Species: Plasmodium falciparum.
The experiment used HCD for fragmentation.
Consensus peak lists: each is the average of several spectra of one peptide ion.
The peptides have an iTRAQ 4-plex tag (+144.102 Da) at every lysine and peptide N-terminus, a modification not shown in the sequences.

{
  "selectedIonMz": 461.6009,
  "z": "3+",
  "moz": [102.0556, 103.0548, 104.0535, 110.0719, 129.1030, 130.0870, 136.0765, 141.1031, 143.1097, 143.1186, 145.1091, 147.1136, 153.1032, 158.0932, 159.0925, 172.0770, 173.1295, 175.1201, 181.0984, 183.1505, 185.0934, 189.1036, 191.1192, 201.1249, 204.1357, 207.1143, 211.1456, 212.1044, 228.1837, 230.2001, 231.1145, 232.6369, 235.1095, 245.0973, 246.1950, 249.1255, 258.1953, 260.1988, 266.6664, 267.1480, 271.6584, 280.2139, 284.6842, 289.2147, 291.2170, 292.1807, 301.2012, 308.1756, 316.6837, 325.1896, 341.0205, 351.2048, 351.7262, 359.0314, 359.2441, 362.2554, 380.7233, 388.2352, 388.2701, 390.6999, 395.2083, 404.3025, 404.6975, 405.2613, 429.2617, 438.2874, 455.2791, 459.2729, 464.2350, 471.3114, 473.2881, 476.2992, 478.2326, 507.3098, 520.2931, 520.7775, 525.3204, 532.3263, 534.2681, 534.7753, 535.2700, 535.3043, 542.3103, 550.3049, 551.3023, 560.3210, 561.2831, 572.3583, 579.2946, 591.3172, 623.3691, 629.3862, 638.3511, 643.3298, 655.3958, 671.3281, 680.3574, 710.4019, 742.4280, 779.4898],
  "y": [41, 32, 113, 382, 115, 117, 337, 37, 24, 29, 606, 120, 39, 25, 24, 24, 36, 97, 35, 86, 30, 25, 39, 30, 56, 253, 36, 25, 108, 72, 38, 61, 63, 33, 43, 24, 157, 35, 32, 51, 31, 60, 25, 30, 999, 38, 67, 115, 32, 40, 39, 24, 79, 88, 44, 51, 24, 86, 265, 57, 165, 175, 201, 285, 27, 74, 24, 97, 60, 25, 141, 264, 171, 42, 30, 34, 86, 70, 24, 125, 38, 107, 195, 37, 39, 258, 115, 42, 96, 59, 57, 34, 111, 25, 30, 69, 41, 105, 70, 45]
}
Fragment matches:
tag ion 145.1091
a1 230.2001
b1 258.1953
y1 291.2170
b2 359.2441
y2-NH3 388.2352
y2 405.2613
b3-H2O 455.2791
y3-NH3 459.2729
b3 473.2881
y3 476.2992
a4 532.3263
b4-H2O 542.3103
b4 560.3210
y4 623.3691
b5-H2O 655.3958
y5 710.4019
b6-H2O 742.4280
Rank 1: ITNSISFANK
P(correct): 0.99
Next best: none found
Theoretical neutral mass: 1381.7809 Da | Explained intensity: 38% | Bonds covered: 9 of 9 | Order not shown by the fragments: none